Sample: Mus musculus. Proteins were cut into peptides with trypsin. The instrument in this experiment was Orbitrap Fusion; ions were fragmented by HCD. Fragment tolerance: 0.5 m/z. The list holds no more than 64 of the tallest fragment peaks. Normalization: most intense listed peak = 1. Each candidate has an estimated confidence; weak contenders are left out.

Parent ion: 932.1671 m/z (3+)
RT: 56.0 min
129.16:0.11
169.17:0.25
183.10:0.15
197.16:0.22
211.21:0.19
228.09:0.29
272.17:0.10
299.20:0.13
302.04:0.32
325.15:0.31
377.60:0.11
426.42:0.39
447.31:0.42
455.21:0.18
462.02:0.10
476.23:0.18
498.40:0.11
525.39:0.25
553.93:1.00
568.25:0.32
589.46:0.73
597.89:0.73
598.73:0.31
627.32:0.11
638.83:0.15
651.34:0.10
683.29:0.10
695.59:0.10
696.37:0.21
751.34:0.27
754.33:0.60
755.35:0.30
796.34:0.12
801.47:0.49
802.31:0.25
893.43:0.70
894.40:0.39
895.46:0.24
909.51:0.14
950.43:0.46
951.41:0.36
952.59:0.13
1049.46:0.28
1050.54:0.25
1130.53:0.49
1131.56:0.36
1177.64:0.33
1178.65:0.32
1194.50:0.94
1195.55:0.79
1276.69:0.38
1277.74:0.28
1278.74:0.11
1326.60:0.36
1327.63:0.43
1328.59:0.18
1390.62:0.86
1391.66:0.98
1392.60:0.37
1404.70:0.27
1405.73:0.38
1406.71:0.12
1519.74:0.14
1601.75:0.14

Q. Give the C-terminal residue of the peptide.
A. Arginine (R)

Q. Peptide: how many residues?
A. 29 residues.

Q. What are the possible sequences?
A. KAVQGGAAAPVVGAVQPVPGM(ox)PPMPQAPR
Reliability: 95%

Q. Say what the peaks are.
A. 183.10 = b2-NH3 | 272.17 = y2 | 299.20 = b3 | 325.15 = y3-H2O | 377.60 = b9++ | 426.42 = b10++ | 447.31 = y8++ | 476.23 = b11++ | 525.39 = b12++ | 553.93 = b13++ | 568.25 = y5 | 589.46 = b14++ | 597.89 = y11++ | 638.83 = b15++ | 683.29 = b8 | 751.34 = b17++ | 754.33 = b9 | 755.35 = b9 iso1 | 796.34 = y7 | 893.43 = y8 | 894.40 = y8 iso1 | 950.43 = b11 | 1049.46 = b12 | 1177.64 = b14 | 1194.50 = y11 | 1195.55 = y11 iso1 | 1276.69 = b15 | 1277.74 = b15 iso1 | 1390.62 = y13 | 1404.70 = b16

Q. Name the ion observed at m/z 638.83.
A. At m/z 638.83 the ion is b15++, which denotes the first 15 residues (KAVQGGAAAPVVGAV), charge 2+.

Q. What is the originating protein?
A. U1 small nuclear ribonucleoprotein A (Snrpa, Q62189), residues 129 to 157.

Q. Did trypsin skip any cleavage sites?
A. 1 left uncut: after K1.